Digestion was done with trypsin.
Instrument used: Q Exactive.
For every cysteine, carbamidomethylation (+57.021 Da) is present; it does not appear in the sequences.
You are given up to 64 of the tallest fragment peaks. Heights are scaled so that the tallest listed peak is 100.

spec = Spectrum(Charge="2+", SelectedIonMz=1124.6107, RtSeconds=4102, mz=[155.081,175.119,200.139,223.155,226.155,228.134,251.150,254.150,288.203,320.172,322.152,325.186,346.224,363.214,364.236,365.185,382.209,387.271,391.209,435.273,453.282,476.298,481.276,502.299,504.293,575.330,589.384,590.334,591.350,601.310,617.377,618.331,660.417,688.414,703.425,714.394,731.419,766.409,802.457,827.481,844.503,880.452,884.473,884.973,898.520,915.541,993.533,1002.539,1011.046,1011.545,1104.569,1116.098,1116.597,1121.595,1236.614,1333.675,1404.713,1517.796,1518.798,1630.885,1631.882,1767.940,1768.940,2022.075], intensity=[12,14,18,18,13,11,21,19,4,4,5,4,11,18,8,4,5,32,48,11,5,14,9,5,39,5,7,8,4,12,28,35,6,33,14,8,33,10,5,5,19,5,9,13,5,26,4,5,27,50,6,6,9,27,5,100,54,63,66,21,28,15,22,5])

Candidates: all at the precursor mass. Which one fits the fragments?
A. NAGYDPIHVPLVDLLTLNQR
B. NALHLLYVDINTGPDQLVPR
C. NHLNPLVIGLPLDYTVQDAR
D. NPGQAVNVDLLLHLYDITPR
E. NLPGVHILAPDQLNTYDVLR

NLPGVHILAPDQLNTYDVLR, labeled E. Totals of matched b and y ions: 1 for A, 1 for B, 2 for C, 3 for D and 24 for E.

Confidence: very strong
Identified fragments:
internal-PG	155.081
y1	175.119
a2	200.139
internal-HI-CO	223.155
b2	228.134
internal-HI	251.150
internal-PGV	254.150
y2	288.203
b3	325.186
internal-HIL	364.236
b4-NH3	365.185
b4	382.209
y3	387.271
internal-PGVH	391.209
internal-HILA	435.273
a5	453.282
b5	481.276
y4	502.299
internal-PGVHI	504.293
a6	590.334
b6-NH3	601.310
internal-PGVHIL	617.377
b6	618.331
a7	703.425
b7-NH3	714.394
b7	731.419
y6	766.409
b8-NH3	827.481
b8	844.503
y7	880.452
y15++	884.473
y15++ 13C	884.973
b9-NH3	898.520
b9	915.541
y8	993.533
y18-NH3++	1002.539
y18++	1011.046
y18++ 13C	1011.545
y9-NH3	1104.569
precursor-NH3++	1116.098
precursor-NH3++ 13C	1116.597
y9	1121.595
y10	1236.614
y11	1333.675
y12	1404.713
y13	1517.796
y13 13C	1518.798
y14	1630.885
y14 13C	1631.882
y15	1767.940
y15 13C	1768.940